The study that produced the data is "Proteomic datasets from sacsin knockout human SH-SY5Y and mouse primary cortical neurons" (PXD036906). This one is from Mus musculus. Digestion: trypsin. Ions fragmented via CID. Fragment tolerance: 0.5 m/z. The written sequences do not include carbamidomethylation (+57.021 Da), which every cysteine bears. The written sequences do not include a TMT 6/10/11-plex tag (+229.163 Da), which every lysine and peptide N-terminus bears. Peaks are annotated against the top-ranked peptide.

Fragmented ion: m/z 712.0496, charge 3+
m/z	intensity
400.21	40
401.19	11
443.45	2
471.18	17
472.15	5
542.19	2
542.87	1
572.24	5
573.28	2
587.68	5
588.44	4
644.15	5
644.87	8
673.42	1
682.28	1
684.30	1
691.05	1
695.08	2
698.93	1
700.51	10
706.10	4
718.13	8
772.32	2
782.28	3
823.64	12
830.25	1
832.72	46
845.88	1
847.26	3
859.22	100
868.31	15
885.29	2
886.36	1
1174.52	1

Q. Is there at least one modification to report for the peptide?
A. No reportable modification.

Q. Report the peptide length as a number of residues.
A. 16 residues long.

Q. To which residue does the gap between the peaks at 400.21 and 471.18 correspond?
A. With a residue mass of 71.04, alanine (A) matches the gap of 70.97.

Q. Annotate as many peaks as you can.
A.
ion	m/z
y3	400.21
y4	471.18
y5	572.24
y6	700.51
y7	847.26
b8	1174.52
b8^2	587.68
b9^2	644.15
b10^2	718.13
b11^2	782.28
b12^2	832.72
b12-18^2	823.64
b13-18^2	859.22
b13^2 or b6-17	868.31
prec-18^3	706.10
y3 M+1	401.19
y4 M+1	472.15
y5 M+1	573.28

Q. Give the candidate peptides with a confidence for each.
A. LMAQVLCELFQTAPQR
Confidence in the match: 0.99

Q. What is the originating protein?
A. Dual E2 ubiquitin-conjugating enzyme/E3 ubiquitin-protein ligase BIRC6 (Birc6, O88738), residues 3803 to 3818.

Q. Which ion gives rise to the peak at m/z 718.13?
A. m/z 718.13 is due to b10^2, that is, the first 10 residues (LMAQVLCELF), charge 2+.

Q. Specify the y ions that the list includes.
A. y3, y4, y5, y6 and y7.